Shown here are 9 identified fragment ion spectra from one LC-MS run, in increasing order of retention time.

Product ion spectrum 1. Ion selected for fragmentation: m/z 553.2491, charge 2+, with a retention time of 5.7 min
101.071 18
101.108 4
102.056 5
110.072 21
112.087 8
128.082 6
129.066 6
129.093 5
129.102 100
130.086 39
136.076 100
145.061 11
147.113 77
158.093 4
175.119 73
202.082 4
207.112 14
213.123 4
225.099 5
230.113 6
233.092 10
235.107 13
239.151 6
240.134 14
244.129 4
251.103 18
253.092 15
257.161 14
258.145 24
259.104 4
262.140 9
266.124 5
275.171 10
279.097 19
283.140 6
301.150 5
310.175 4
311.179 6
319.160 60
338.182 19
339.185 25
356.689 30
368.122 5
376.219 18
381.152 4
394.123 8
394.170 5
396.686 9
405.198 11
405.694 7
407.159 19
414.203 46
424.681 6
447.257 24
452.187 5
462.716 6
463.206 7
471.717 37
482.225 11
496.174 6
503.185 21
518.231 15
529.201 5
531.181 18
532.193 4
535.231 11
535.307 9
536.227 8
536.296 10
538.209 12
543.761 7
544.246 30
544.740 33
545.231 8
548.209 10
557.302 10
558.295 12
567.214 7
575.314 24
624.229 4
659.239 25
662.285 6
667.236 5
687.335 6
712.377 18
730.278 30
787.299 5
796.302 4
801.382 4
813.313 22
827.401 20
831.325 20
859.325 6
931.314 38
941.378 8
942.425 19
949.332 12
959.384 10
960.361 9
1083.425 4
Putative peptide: YDDHQATQK - 99%
Elemental formula: C46H68N14O18
Monoisotopic mass: 1104.4836 Da
Share of listed intensity explained: 64%
Residues the ladder does not order: none
What each peak is:
m/z 101.071: Imm-Q
m/z 101.108: Imm-K
m/z 110.072: Imm-H
m/z 129.102: y1-H2O
m/z 130.086: y1-NH3
m/z 136.076: Imm-Y
m/z 147.113: y1
m/z 225.099: int. DH-CO
m/z 230.113: int. TQ
m/z 251.103: a2
m/z 253.092: int. DH
m/z 257.161: y2-H2O
m/z 258.145: y2-NH3
m/z 266.124: int. HQ
m/z 275.171: y2
m/z 279.097: b2
m/z 283.140: int. QAT-H2O
m/z 301.150: int. QAT
m/z 356.689: y6++
m/z 368.122: int. DDH
m/z 376.219: y3
m/z 381.152: int. DHQ
m/z 394.123: b3
m/z 405.198: y7-H2O++
m/z 405.694: y7-NH3++
m/z 407.159: b7-H2O++
m/z 414.203: y7++
m/z 447.257: y4
m/z 452.187: int. DHQA
m/z 462.716: y8-H2O++
m/z 463.206: y8-NH3++
m/z 471.717: y8++
m/z 496.174: int. DDHQ
m/z 503.185: a4
m/z 531.181: b4
m/z 544.246: parent-H2O++
m/z 544.740: parent-NH3++
m/z 557.302: y5-H2O
m/z 575.314: y5
m/z 659.239: b5
m/z 712.377: y6
m/z 730.278: b6
m/z 813.313: b7-H2O
m/z 827.401: y7
m/z 831.325: b7
m/z 941.378: b8-H2O
m/z 942.425: y8
m/z 959.384: b8

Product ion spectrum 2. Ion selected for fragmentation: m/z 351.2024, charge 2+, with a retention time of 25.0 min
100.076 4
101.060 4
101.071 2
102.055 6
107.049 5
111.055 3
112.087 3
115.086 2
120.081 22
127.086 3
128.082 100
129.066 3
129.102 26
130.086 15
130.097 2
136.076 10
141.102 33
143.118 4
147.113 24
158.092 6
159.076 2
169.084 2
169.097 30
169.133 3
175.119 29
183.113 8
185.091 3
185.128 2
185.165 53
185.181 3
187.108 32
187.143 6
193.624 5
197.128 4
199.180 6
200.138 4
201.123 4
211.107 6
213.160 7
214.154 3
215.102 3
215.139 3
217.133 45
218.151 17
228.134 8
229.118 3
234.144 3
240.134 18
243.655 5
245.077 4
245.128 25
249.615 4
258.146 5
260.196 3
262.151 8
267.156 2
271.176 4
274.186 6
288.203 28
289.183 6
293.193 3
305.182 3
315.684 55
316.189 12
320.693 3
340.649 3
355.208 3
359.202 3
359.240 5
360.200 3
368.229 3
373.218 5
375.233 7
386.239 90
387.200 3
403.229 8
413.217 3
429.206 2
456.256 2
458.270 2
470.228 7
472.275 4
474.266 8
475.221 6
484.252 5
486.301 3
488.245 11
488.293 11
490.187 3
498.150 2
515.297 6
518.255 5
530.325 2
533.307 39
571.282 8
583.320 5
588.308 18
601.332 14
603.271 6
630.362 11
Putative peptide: APFPAAK - 99%
Elemental formula: C34H52N8O8
Monoisotopic mass: 700.3908 Da
Share of listed intensity explained: 38%
From protein: Malectin-like domain-containing protein (AXG93_4492s1010, A0A176W6H4)
Location: 101-107
Organism: Marchantia polymorpha
Residues the ladder does not order: none
What each peak is:
m/z 120.081: Imm-F
m/z 129.102: y1-H2O
m/z 130.086: y1-NH3
m/z 141.102: a2
m/z 147.113: y1
m/z 169.097: b2
m/z 193.624: y4++
m/z 200.138: y2-H2O
m/z 201.123: y2-NH3
m/z 218.151: y2
m/z 240.134: int. PAA
m/z 267.156: y5++
m/z 271.176: y3-H2O
m/z 289.183: y3
m/z 315.684: y6++
m/z 368.229: y4-H2O
m/z 386.239: y4
m/z 387.200: int. FPAA
m/z 413.217: b4
m/z 484.252: b5
m/z 533.307: y5
m/z 630.362: y6

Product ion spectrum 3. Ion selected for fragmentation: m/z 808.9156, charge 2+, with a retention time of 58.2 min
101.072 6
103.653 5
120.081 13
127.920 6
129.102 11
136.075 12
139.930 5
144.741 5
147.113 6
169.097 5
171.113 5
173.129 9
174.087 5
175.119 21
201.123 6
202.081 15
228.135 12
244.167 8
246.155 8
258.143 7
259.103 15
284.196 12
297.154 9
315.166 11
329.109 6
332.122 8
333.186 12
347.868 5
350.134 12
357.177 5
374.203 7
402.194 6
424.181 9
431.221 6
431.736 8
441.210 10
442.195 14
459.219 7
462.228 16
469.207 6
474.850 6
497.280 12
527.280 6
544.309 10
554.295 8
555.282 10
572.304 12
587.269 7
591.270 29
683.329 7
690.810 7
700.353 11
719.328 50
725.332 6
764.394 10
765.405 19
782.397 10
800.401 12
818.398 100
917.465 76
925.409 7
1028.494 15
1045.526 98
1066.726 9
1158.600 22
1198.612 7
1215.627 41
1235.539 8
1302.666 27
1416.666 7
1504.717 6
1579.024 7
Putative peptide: LSNSGLQVVQEESAR - 99%
Elemental formula: C66H113N21O26
Monoisotopic mass: 1615.8166 Da
Share of listed intensity explained: 74%
Residues the ladder does not order: L1-S2
What each peak is:
m/z 101.072: Imm-Q
m/z 171.113: int. GL
m/z 173.129: a2
m/z 174.087: int. SN-CO
m/z 175.119: y1
m/z 201.123: b2
m/z 202.081: int. SN
m/z 228.135: int. QV
m/z 246.155: y2
m/z 258.143: int. SGL
m/z 259.103: int. NSG
m/z 297.154: b3-H2O
m/z 315.166: b3
m/z 333.186: y3
m/z 357.177: int. VQE
m/z 374.203: a4
m/z 402.194: b4
m/z 431.221: a5
m/z 441.210: b5-H2O
m/z 442.195: b5-NH3
m/z 459.219: b5
m/z 462.228: y4
m/z 544.309: a6
m/z 554.295: b6-H2O
m/z 555.282: b6-NH3
m/z 572.304: b6
m/z 591.270: y5
m/z 683.329: b7-NH3
m/z 700.353: b7
m/z 719.328: y6
m/z 782.397: b8-NH3
m/z 800.401: parent-NH3++
m/z 818.398: y7
m/z 917.465: y8
m/z 1028.494: y9-NH3
m/z 1045.526: y9
m/z 1158.600: y10
m/z 1198.612: y11-NH3
m/z 1215.627: y11
m/z 1302.666: y12

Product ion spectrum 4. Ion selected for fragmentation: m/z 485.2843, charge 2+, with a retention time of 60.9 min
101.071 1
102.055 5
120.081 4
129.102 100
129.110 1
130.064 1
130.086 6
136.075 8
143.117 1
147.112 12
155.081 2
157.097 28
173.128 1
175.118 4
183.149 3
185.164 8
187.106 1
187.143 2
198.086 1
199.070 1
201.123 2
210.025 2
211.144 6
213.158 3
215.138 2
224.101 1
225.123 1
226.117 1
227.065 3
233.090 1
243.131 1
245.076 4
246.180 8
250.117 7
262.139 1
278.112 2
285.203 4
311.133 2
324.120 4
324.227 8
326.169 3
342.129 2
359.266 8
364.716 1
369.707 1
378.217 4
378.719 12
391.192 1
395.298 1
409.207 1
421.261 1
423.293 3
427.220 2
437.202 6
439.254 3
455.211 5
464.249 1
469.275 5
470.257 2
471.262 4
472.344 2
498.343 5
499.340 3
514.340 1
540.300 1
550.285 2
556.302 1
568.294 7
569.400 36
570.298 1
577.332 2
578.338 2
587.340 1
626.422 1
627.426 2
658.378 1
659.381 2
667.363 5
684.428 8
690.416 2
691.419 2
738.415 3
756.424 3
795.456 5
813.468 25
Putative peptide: GVEDPLLVK - 99%
Elemental formula: C44H76N10O14
Monoisotopic mass: 968.5542 Da
Share of listed intensity explained: 67%
From protein: Uncharacterized protein (AXG93_773s1860, A0A176WCI0)
Location: 13-21
Organism: Marchantia polymorpha
Residues the ladder does not order: G1-V2
What each peak is:
m/z 102.055: Imm-E
m/z 129.102: a2
m/z 130.086: y1-NH3
m/z 147.112: y1
m/z 157.097: b2
m/z 183.149: int. PL-CO
m/z 185.164: int. LV-CO
m/z 211.144: int. PL
m/z 213.158: int. LV
m/z 227.065: int. ED-H2O
m/z 245.076: int. ED
m/z 246.180: y2
m/z 285.203: y5++
m/z 324.120: int. EDP-H2O
m/z 324.227: int. PLL
m/z 326.169: int. DPL
m/z 342.129: int. EDP
m/z 359.266: y3
m/z 423.293: int. PLLV
m/z 439.254: int. DPLL
m/z 455.211: int. EDPL
m/z 472.344: y4
m/z 569.400: y5
m/z 684.428: y6
m/z 795.456: y7-H2O
m/z 813.468: y7

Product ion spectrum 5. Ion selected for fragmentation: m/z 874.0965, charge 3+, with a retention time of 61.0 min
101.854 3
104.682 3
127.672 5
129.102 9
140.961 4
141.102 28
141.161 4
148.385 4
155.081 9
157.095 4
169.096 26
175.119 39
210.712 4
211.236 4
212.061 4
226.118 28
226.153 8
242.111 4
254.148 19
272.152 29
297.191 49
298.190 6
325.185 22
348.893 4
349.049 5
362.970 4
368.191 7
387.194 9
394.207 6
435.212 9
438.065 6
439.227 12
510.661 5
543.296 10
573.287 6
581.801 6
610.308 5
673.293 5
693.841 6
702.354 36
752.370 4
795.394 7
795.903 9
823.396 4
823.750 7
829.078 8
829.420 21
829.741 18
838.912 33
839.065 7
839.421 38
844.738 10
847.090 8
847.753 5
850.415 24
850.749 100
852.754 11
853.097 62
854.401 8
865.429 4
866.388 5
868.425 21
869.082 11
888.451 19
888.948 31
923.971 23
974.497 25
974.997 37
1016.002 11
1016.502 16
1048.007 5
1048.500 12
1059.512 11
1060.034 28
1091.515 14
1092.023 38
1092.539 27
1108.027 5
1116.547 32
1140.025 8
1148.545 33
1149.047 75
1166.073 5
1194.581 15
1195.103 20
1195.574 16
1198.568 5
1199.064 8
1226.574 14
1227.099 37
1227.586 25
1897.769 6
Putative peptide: APGVNSM[Oxidation]TAVSSVPSGPPVGGPDRPDR - 99%
Elemental formula: C109H178N34O39S
Monoisotopic mass: 2619.2711 Da
Share of listed intensity explained: 56%
From protein: CTLH domain-containing protein (AXG93_392s1340, A0A176WRY7)
Location: 701-727
Organism: Marchantia polymorpha
Residues the ladder does not order: S12-V13, P14-S15, P17-V19, G20-D23
What each peak is:
m/z 141.102: a2
m/z 169.096: b2
m/z 175.119: y1
m/z 226.118: b3
m/z 242.111: int. PSG
m/z 254.148: int. PGV
m/z 272.152: y4++
m/z 297.191: a4
m/z 325.185: b4
m/z 368.191: int. PGVN
m/z 387.194: y3
m/z 435.212: y8++
m/z 439.227: b5
m/z 543.296: y4
m/z 573.287: y11-NH3++
m/z 581.801: y11++
m/z 610.308: y12++
m/z 673.293: b7
m/z 693.841: y14-NH3++
m/z 702.354: y14++
m/z 795.394: y16++
m/z 795.903: y16++ 13C
m/z 838.912: y17++
m/z 839.421: y17++ 13C
m/z 850.415: y26+++
m/z 852.754: parent-CH4SO+++
m/z 868.425: parent-NH3+++
m/z 888.451: y18++
m/z 888.948: y18++ 13C
m/z 923.971: y19++
m/z 974.497: y20++
m/z 974.997: y20++ 13C
m/z 1048.007: y21++
m/z 1048.500: y10-NH3
m/z 1091.515: y22++
m/z 1116.547: y23-CH4SO++
m/z 1140.025: y23-NH3++
m/z 1148.545: y23++
m/z 1149.047: y23++ 13C
m/z 1166.073: b25++
m/z 1226.574: y25++

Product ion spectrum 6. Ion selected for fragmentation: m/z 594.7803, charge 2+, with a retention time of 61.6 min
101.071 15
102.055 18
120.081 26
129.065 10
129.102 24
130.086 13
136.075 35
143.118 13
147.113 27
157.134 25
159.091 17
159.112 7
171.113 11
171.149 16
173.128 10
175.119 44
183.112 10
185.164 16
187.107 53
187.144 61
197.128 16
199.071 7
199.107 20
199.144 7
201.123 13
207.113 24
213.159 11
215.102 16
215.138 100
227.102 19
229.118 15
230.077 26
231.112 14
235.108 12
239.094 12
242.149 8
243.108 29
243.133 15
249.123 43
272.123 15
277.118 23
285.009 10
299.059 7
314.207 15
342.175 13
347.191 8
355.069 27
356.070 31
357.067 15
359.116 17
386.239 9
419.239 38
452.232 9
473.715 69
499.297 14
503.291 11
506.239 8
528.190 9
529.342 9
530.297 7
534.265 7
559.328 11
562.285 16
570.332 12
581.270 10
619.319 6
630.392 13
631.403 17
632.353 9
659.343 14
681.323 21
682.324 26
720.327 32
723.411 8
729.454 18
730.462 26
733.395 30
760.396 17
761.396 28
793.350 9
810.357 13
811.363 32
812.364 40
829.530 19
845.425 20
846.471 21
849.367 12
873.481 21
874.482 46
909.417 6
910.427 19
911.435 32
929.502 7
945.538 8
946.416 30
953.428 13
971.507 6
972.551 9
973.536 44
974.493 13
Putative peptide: EIPEGEDPFR - 98%
Elemental formula: C52H77N13O19
Monoisotopic mass: 1187.5459 Da
Share of listed intensity explained: 20%
From protein: Uncharacterized protein (Mp_5g18970, A0AAF6BJX1)
Location: 104-113
Organism: Marchantia polymorpha
Residues the ladder does not order: E1-I2, G5-E6, P8-F9
What each peak is:
m/z 102.055: a1
m/z 120.081: Imm-F
m/z 175.119: y1
m/z 215.138: a2
m/z 243.133: b2
m/z 419.239: y3
m/z 473.715: y8++
m/z 534.265: y4
m/z 720.327: y6
m/z 849.367: y7
m/z 946.416: y8
Looks chimeric with: TLVLEQSAGLR (2+, m/z 593.84): b3 314.207, y5 503.291, y7 760.396, y8 873.481

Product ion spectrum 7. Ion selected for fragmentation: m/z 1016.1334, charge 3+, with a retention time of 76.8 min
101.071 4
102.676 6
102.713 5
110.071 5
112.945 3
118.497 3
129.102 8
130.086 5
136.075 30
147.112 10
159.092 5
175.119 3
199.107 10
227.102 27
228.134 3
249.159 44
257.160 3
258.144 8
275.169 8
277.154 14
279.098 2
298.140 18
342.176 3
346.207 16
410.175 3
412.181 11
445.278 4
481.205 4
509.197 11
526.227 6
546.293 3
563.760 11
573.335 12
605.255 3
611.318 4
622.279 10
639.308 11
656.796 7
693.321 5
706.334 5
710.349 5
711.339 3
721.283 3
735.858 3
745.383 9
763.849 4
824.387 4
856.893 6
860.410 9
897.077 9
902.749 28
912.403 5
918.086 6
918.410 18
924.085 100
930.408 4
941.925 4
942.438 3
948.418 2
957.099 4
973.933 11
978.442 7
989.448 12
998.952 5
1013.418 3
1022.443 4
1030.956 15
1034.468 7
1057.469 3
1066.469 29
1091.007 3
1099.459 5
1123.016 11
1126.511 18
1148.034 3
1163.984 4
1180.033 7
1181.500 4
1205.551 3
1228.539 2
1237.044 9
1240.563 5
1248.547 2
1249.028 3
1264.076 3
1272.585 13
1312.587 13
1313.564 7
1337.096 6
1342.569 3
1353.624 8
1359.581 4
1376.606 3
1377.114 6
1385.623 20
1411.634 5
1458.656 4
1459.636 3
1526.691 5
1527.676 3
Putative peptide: LYPEANNLANSM[Oxidation]SVDVWHEDGDQVAQK - 99%
Elemental formula: C130H196N36O47S
Monoisotopic mass: 3045.3774 Da
Share of listed intensity explained: 76%
Residues the ladder does not order: S13-V14
What each peak is:
m/z 101.071: Imm-Q
m/z 110.071: Imm-H
m/z 129.102: y1-H2O
m/z 130.086: y1-NH3
m/z 136.075: Imm-Y
m/z 147.112: y1
m/z 159.092: Imm-W
m/z 199.107: int. PE-CO
m/z 227.102: int. PE
m/z 228.134: int. NL
m/z 249.159: a2
m/z 257.160: y2-H2O
m/z 258.144: y2-NH3
m/z 275.169: y2
m/z 277.154: b2
m/z 298.140: int. PEA
m/z 342.176: int. NNL
m/z 346.207: y3
m/z 412.181: int. PEAN
m/z 445.278: y4
m/z 526.227: int. PEANN
m/z 563.760: y10++
m/z 573.335: y5
m/z 639.308: int. PEANNL
m/z 656.796: y11++
m/z 706.334: y12++
m/z 745.383: y7
m/z 763.849: y13++
m/z 856.893: y15++
m/z 860.410: y8
m/z 924.085: y25+++
m/z 930.408: y16++
m/z 941.925: y17-CH4SO++
m/z 973.933: y17++
m/z 978.442: y26+++
m/z 989.448: y9
m/z 998.952: y18-CH4SO++
m/z 1022.443: y18-NH3++
m/z 1030.956: y18++
m/z 1034.468: y19-CH4SO++
m/z 1057.469: y19-H2O++
m/z 1066.469: y19++
m/z 1091.007: y20-CH4SO++
m/z 1123.016: y20++
m/z 1126.511: y10
m/z 1180.033: b21++
m/z 1228.539: b22-H2O++
m/z 1237.044: y22++
m/z 1264.076: y23-NH3++
m/z 1272.585: y23++
m/z 1312.587: y11
m/z 1337.096: y24++
m/z 1342.569: b24-NH3++
m/z 1353.624: y25-CH4SO++
m/z 1376.606: y25-H2O++
m/z 1377.114: y25-NH3++
m/z 1385.623: y25++
m/z 1411.634: y12
m/z 1458.656: y26-NH3++
m/z 1526.691: y13

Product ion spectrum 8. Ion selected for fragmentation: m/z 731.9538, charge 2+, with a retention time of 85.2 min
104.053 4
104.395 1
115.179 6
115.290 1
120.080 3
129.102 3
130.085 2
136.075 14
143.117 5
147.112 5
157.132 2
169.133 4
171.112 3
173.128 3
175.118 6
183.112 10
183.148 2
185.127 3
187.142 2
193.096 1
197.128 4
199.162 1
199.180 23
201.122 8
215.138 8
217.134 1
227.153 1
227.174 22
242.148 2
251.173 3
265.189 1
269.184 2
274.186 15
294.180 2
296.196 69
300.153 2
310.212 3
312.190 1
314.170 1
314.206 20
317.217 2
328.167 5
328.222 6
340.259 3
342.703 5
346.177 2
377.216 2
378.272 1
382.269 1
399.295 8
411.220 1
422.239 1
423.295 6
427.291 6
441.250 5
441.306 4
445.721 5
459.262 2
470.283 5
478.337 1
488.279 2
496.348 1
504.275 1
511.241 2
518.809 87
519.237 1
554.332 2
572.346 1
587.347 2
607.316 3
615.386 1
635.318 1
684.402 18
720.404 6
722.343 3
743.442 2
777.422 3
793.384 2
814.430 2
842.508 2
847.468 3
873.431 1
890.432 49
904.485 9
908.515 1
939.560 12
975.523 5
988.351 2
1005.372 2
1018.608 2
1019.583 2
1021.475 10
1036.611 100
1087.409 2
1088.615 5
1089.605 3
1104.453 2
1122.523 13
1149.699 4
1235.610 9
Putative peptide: VTLLPPVQNAIGIK - 99%
Elemental formula: C68H119N17O18
Monoisotopic mass: 1461.8919 Da
Share of listed intensity explained: 61%
From protein: NmrA-like domain-containing protein (AXG93_1487s1260, A0A176WN54)
Location: 121-134
Organism: Marchantia polymorpha
Residues the ladder does not order: V1-T2, N9-I11, G12-I13
What each peak is:
m/z 129.102: y1-H2O
m/z 130.085: y1-NH3
m/z 147.112: y1
m/z 157.132: int. AI-CO
m/z 169.133: int. PV-CO
m/z 173.128: a2
m/z 183.112: b2-H2O
m/z 185.127: int. AI
m/z 187.142: int. TL-CO
m/z 197.128: int. PV
m/z 199.180: int. LL-CO
m/z 201.122: b2
m/z 215.138: int. TL
m/z 227.174: int. LL
m/z 242.148: int. AIG
m/z 294.180: int. PPV
m/z 296.196: b3-H2O
m/z 310.212: int. TLL-H2O
m/z 314.206: b3
m/z 317.217: y3
m/z 328.222: int. TLL
m/z 399.295: a4
m/z 422.239: int. PPVQ
m/z 427.291: b4
m/z 470.283: y9++
m/z 518.809: y10++
m/z 607.316: int. PPVQNA
m/z 615.386: y6
m/z 743.442: y7
m/z 842.508: y8
m/z 939.560: y9
m/z 1019.583: y10-NH3
m/z 1036.611: y10
m/z 1149.699: y11
Looks chimeric with: GLEEC[Carbamidomethyl]MNNGVLAGYPVVDVR (3+, m/z 731.35): b2 171.112, y1 175.118, y2 274.186, b3 300.153, y4 488.279, y5 587.347, y6 684.402, y7 847.468, y8 904.485, y9 975.523, b9 1005.372

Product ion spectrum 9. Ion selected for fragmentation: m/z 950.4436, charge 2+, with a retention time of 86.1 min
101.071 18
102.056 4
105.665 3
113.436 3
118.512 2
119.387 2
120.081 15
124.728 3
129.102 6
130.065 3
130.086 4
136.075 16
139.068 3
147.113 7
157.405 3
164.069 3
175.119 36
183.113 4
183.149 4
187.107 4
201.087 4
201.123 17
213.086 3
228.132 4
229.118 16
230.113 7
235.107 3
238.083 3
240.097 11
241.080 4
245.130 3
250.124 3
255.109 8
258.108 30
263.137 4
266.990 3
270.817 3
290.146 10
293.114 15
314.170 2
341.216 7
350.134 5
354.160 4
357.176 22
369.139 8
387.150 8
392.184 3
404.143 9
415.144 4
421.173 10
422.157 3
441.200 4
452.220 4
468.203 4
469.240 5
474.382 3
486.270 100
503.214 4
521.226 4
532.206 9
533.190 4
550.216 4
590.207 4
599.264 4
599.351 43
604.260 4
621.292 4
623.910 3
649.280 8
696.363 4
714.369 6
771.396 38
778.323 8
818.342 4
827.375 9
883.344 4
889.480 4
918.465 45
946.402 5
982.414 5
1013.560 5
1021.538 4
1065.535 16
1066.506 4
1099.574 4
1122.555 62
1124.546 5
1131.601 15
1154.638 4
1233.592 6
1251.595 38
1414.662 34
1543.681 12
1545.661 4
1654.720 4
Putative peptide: VEQEYEGFFGDIPVDR - 99%
Elemental formula: C86H122N20O29
Monoisotopic mass: 1898.8687 Da
Share of listed intensity explained: 73%
Residues the ladder does not order: V1-E2, G10-D11, P13-V14
What each peak is:
m/z 101.071: Imm-Q
m/z 102.056: Imm-E
m/z 120.081: Imm-F
m/z 136.075: Imm-Y
m/z 175.119: y1
m/z 201.123: a2
m/z 229.118: b2
m/z 230.113: int. EQ-CO
m/z 240.097: int. EQ-H2O
m/z 258.108: int. EQ
m/z 290.146: y2
m/z 293.114: int. EY
m/z 350.134: int. YEG
m/z 357.176: b3
m/z 369.139: int. EQE-H2O
m/z 387.150: int. EQE
m/z 404.143: int. EYE-H2O
m/z 421.173: int. QEY
m/z 422.157: int. EYE
m/z 468.203: b4-H2O
m/z 469.240: y4-NH3
m/z 486.270: y4
m/z 550.216: int. EQEY
m/z 599.351: y5
m/z 649.280: b5
m/z 696.363: y6-H2O
m/z 771.396: y7
m/z 778.323: b6
m/z 827.375: y14-H2O++
m/z 918.465: y8
m/z 982.414: b8
m/z 1065.535: y9
m/z 1122.555: y10
m/z 1233.592: y11-H2O
m/z 1251.595: y11
m/z 1414.662: y12
m/z 1654.720: y14-NH3

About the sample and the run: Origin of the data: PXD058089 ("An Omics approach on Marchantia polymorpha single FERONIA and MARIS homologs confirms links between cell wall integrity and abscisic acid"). Organism: Marchantia polymorpha. Sample details: run type: fraction series; material: thallus with rhizoids; pooled conditions: Tak-1, Tak-2, Mpfer-1, Mpmri-1; extract: strong cation exchange fractionation; fraction: SCX fraction 5. The proteins had been digested by trypsin. Fragment spectra were generated by HCD and measured on Q Exactive Plus.